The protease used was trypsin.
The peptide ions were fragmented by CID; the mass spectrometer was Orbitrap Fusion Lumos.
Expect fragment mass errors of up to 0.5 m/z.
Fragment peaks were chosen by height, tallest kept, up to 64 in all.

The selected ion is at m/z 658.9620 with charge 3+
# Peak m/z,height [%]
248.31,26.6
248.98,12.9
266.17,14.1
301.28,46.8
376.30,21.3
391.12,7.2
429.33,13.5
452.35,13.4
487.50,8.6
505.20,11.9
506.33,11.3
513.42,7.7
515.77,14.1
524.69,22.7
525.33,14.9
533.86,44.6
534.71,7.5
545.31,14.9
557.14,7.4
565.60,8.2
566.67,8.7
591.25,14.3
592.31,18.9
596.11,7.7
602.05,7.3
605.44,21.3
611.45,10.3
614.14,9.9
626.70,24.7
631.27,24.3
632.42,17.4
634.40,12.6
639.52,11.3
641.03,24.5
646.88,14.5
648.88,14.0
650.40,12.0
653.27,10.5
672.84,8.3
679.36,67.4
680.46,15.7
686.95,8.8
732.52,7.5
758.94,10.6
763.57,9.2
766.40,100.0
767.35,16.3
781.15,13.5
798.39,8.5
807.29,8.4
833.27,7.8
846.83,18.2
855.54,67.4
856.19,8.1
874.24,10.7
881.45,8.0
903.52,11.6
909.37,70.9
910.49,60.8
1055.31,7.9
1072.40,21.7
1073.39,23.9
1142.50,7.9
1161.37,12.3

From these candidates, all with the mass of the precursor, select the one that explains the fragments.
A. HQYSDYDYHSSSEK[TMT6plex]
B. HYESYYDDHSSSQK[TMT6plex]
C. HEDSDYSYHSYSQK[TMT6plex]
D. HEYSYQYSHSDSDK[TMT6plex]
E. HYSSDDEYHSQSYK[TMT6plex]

Chosen: A (HQYSDYDYHSSSEK[TMT6plex]). Ion types: b and y; matched: 19 for A, 8 for B, 3 for C, 3 for D and 4 for E.

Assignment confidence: 0.99
Matched peaks: b2 266.17 | y1 376.30 | b3 429.33 | y6²⁺ 452.35 | y2 505.20 | y7²⁺ 533.86 | y8²⁺ 591.25 | y3 592.31 | b9-H2O²⁺ 596.11 | b9²⁺ 605.44 | b5 631.27 | b10²⁺ 648.88 | precursor-H2O³⁺ 653.27 | y9²⁺ 672.84 | y4 679.36 | y4 iso1 680.46 | y5 766.40 | y5 iso1 767.35 | y12²⁺ 855.54 | y6 903.52 | b7 909.37 | b8-NH3 1055.31 | b8 1072.40